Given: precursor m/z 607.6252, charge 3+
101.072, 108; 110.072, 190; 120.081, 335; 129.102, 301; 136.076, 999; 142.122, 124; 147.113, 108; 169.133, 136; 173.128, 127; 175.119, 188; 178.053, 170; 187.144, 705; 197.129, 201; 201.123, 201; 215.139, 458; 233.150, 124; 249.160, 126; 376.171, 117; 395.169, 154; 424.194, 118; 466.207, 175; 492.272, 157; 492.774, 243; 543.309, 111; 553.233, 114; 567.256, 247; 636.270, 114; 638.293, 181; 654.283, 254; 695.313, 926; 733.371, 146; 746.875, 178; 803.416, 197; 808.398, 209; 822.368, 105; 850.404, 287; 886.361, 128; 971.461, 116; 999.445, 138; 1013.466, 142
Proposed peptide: SQHAETPVYLGATAGM(diox)R, 85% or anything else, 15%
Chemical formula: C76H121N23O27S; Calculated monoisotopic mass: 1819.8523 Da; Mass error: +0.8 ppm; Explained intensity: 54%; Bond coverage: 12 of 16; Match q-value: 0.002; Stretches of unproven order: S1-A4, G15-M16
Annotation: 175.119: y1+ | 395.169: y3+ | 466.207: y4+ | 567.256: y5+ | 638.293: y6+ | 695.313: y7+ | 808.398: y8+ | 971.461: y9+ | 424.194: b4+ | 553.233: b5+ | 654.283: b6+ | 376.171: b7++ | 850.404: b8+ | 1013.466: b9+ | 636.270: b6-H2O+ | 169.133: int(PV-CO) | 197.129: int(PV) | 101.072: immonium Q | 110.072: immonium H | 136.076: immonium Y

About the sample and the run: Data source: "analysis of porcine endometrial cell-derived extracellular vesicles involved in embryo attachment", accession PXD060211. The sample originates from Sus scrofa domesticus. The sample: strain: primary endometrial cells; material: extracellular vesicles from cell culture medium; medium: DMEM without fetal bovine serum. Digest: trypsin. Instrument of acquisition: Q Exactive.